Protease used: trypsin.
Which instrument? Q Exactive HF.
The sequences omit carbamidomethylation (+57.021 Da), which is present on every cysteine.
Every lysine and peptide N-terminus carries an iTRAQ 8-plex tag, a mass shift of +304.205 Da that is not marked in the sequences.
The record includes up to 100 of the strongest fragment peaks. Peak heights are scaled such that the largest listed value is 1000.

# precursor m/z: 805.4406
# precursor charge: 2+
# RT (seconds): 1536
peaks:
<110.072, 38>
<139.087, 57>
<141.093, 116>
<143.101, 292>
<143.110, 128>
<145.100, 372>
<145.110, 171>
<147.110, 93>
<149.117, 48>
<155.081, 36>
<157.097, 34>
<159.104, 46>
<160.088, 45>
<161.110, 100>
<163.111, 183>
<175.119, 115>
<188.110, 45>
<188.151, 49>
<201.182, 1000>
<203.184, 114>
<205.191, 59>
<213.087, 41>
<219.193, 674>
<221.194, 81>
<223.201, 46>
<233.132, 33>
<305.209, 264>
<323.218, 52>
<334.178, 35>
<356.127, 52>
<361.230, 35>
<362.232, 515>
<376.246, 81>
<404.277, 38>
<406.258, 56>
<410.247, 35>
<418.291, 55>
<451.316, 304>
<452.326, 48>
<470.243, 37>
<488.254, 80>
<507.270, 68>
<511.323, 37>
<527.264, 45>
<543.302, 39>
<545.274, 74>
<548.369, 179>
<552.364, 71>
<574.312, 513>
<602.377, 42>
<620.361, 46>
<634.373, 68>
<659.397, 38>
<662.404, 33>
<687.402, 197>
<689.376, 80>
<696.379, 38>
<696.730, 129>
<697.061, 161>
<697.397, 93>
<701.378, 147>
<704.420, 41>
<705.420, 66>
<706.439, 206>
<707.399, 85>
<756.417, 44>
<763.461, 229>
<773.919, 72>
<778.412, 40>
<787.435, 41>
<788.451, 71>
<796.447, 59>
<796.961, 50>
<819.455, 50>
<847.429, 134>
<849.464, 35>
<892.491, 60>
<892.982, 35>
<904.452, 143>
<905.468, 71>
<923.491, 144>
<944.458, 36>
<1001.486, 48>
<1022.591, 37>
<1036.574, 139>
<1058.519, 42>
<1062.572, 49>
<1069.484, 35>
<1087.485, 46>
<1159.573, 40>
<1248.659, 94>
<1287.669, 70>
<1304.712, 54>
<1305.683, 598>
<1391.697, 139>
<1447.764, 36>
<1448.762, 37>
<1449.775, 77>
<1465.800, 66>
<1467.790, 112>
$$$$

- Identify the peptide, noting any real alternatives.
  GPDICGPGTK, probability 0.99

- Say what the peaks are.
  362.232 b1 | 574.312 b3 | 451.316 y1 | 763.461 y5 | 706.439 y4 | 687.402 b4 | 923.491 y6 | 904.452 b6 | 1036.574 y7 | 847.429 b5 | 1248.659 y9 | 552.364 y2 | 905.468 y6-H2O | 796.447 parent-H2O^2 | 1001.486 b7 | 1058.519 b8 | 1159.573 b9 | 659.397 a4